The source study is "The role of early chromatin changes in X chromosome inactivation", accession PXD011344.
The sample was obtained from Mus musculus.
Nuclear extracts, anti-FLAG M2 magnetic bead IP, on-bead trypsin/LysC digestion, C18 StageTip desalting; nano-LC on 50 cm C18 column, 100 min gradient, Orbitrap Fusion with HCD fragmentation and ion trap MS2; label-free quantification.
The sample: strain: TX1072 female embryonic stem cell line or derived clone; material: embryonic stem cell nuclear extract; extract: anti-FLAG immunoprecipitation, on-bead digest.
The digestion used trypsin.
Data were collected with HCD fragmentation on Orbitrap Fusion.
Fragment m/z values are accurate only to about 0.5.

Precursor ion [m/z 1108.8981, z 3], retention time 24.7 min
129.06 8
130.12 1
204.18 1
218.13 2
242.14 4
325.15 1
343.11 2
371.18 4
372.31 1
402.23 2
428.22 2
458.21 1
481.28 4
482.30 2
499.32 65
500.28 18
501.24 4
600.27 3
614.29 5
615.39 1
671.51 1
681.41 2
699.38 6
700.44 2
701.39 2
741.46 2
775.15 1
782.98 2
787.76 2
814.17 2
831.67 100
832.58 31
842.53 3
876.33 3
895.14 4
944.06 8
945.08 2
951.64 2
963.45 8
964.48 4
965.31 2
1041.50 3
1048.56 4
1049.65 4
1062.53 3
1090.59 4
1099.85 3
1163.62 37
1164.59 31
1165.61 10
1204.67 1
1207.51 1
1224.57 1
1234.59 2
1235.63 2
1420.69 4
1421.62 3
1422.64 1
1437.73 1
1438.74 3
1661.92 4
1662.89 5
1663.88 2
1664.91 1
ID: no peptide assigned
Neutral mass: 3323.672 Da